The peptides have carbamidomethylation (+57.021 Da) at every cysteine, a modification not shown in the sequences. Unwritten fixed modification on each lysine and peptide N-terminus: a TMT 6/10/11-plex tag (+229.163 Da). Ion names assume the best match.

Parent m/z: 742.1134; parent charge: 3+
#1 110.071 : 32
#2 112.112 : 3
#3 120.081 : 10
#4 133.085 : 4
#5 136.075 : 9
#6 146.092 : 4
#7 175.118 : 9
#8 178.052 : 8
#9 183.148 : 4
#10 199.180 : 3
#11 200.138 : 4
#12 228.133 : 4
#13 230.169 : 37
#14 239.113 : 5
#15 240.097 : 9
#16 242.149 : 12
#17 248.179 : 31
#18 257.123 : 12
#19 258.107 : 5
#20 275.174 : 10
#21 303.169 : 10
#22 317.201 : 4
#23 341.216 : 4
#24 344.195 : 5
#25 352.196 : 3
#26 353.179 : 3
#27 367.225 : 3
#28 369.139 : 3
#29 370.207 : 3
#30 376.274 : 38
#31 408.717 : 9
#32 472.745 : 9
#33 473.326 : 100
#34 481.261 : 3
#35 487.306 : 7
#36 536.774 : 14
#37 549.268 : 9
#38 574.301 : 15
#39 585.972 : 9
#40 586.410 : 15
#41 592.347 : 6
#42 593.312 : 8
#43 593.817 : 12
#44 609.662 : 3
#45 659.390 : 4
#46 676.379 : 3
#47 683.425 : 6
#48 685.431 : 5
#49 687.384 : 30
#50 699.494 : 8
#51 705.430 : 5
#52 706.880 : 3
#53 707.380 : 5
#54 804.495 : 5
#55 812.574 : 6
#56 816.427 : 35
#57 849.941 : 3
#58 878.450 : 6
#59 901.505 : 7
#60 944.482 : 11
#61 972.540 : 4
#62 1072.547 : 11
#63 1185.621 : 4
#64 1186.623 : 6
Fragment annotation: {"200.138": "QV-CO internal", "228.133": "QV internal", "230.169": "tag ion", "240.097": "EQ-H2O internal", "242.149": "QL internal", "257.123": "QQ internal", "258.107": "EQ internal", "317.201": "b1", "341.216": "LQV internal", "370.207": "QQL internal", "376.274": "y1", "473.326": "y2", "574.301": "b3", "586.410": "y3", "659.390": "a4", "687.384": "b4", "699.494": "y4", "812.574": "y5", "816.427": "b5", "944.482": "b6", "1072.547": "b7", "1185.621": "b8"}
Possible peptides:
  SEQLEQQLQVLLLPK, 99%
Mods: only the fixed ones
Monoisotopic mass: 2223.3244 Da
Error: -2.7 ppm
Matched intensity: 55%
Measured neutral mass: 2223.318 Da
Order not shown by the fragments: E2-Q3, Q9-V10

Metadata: Digestion: trypsin.